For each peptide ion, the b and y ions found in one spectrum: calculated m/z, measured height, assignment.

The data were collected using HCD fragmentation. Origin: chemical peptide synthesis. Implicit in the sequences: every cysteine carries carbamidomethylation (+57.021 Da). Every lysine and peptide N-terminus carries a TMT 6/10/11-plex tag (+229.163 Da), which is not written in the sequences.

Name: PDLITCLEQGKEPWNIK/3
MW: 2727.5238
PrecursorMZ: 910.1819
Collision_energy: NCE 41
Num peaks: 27
327.223 1 b1
376.276 55 y1
442.250 100 b2
489.360 18 y2
555.334 40 b3
603.403 19 y3
668.418 24 b4
686.921 1 y7^2+
715.432 2 y8^2+
769.466 9 b5
779.461 3 y9^2+
789.482 6 y4
843.983 4 y10^2+
857.484 5 b11^2+
886.535 32 y5
900.525 2 y11^2+
922.005 5 b12^2+
929.496 7 b6
1015.577 6 y6
1031.064 1 y13^2+
1042.580 4 b7
1087.606 1 y14^2+
1120.593 2 b15^2+
1171.623 5 b8
1299.682 2 b9
1356.703 2 b10
1429.857 2 y8

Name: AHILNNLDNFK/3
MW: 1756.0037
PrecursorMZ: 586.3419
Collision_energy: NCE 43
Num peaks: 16
219.637 9 b2^2+
262.176 4 y2^2+
276.179 11 b3^2+
301.207 22 b1
332.721 6 b4^2+
376.276 40 y1
389.742 9 b5^2+
438.266 100 b2
446.764 5 b6^2+
523.344 18 y2
551.350 31 b3
637.387 12 y3
664.434 6 b4
752.414 10 y4
778.477 5 b5
865.498 2 y5

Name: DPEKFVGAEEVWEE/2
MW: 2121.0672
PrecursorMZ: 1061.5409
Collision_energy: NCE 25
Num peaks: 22
277.103 1 y2
345.197 47 b1
463.182 8 y3
562.251 2 y4
571.292 5 b3
616.358 2 b7^2+
651.877 5 b8^2+
691.293 1 y5
716.398 12 b9^2+
780.919 36 b10^2+
820.336 1 y6
830.453 100 b11^2+
889.446 2 y13^2+
923.493 47 b12^2+
928.550 3 b4
948.395 3 y8
988.014 66 b13^2+
1075.619 2 b5
1174.687 7 b6
1231.709 1 b7
1302.746 1 b8
1777.885 2 y13

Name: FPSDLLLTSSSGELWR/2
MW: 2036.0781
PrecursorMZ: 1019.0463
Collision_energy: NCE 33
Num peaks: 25
175.119 15 y1
361.198 3 y2
377.239 100 b1
474.282 15 y3
561.323 2 b3
660.346 4 y5
676.350 48 b4
747.378 4 y6
789.434 13 b5
830.931 6 y15^2+
834.410 3 y7
902.518 17 b6
921.442 10 y8
1015.603 12 b7
1022.490 16 y9
1116.650 4 b8
1135.574 17 y10
1203.682 5 b9
1248.658 13 y11
1290.714 2 b10
1361.742 38 y12
1476.769 4 y13
1563.801 8 y14
1660.854 38 y15
1676.894 3 b14

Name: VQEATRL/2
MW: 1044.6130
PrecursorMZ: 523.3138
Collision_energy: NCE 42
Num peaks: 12
132.102 12 y1
288.203 8 y2
329.239 47 b1
389.251 6 y3
457.297 55 b2
457.766 18 b6^2+
460.288 33 y4
586.340 100 b3
589.330 10 y5
657.377 63 b4
717.389 31 y6
758.425 29 b5